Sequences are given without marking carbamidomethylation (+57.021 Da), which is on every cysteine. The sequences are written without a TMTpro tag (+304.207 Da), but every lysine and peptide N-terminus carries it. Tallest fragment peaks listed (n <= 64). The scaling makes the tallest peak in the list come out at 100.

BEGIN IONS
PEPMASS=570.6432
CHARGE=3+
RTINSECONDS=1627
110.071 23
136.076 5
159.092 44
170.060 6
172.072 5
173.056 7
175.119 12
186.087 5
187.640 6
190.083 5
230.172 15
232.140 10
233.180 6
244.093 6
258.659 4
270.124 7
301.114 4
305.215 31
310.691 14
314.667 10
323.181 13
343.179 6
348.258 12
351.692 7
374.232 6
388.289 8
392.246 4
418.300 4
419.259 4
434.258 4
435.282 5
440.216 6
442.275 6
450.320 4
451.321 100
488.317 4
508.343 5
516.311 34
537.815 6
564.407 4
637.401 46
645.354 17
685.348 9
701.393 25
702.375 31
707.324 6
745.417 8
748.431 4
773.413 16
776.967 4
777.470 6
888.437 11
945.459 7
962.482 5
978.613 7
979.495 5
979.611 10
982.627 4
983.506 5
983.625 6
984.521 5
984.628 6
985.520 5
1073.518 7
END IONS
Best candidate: PNEGADGQWK - 0.99
Monoisotopic mass: 1708.9030 Da | Error: +2.8 ppm | Intensity explained: 56% | Bond coverage: 8 of 9 | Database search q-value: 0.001 | Species: Homo sapiens | Observed mass: 1708.908 Da
Ions assigned:
W immonium	159.092
DG internal	173.056
GQ internal	186.087
NE internal	244.093
NEG internal	301.114
intact tag	305.215
y2-NH3²⁺	310.691
y1	451.321
a2	488.317
b2	516.311
y2	637.401
b3	645.354
b4-NH3	685.348
b4	702.375
a5	745.417
y3-NH3	748.431
b5	773.413
b6	888.437
b7	945.459
b8	1073.518

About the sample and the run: The biological material was derived from Homo sapiens. Sample details: material: cells. Proteins were subjected to digestion with trypsin. MS2 fragmentation method: HCD.